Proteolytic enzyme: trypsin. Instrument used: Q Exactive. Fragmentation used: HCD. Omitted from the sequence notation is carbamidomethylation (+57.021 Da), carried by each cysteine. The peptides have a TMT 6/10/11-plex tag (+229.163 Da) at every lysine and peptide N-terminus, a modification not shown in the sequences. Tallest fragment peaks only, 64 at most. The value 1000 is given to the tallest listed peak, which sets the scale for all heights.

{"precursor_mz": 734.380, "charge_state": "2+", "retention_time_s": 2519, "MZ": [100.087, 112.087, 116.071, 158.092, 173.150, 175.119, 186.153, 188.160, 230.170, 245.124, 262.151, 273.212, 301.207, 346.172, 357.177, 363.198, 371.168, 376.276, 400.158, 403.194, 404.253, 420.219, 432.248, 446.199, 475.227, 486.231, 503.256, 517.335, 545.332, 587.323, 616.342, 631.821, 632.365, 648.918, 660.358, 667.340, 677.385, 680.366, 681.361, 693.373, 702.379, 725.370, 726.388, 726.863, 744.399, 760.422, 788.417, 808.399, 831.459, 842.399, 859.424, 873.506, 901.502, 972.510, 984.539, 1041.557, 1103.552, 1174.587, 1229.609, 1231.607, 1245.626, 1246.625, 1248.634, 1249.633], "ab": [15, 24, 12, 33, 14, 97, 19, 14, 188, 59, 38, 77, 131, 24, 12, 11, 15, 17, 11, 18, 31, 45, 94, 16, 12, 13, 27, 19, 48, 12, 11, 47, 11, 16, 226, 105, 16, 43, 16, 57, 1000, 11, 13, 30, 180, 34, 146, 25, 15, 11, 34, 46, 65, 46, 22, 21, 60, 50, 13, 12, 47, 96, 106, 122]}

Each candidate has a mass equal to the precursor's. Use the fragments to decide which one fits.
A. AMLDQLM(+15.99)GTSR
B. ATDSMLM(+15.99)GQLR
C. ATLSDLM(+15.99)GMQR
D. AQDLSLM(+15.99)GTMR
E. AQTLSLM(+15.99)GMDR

Option A. Matched b and y ions: 11 for A, 2 for B, 2 for C, 3 for D and 2 for E.

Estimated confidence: almost certain
Fragment annotation:
175.119 → y1
262.151 → y2
363.198 → y3
420.219 → y4
808.399 → y7
301.207 → b1
432.248 → b2
545.332 → b3
660.358 → b4
788.417 → b5
901.502 → b6
158.092 → y1-NH3
245.124 → y2-NH3
346.172 → y3-NH3
403.194 → y4-NH3
503.256 → y5-CH4SO
616.342 → y6-CH4SO
744.399 → y7-CH4SO
859.424 → y8-CH4SO
972.510 → y9-CH4SO
1103.552 → y10-CH4SO
984.539 → b7-CH4SO
1041.557 → b8-CH4SO
273.212 → a1
404.253 → a2
517.335 → a3
632.365 → a4
760.422 → a5
873.506 → a6
702.379 → precursor-CH4SO^2
725.370 → precursor-H2O^2
357.177 → int(LDQ)
112.087 → Imm-R-NH3
230.170 → cleaved tag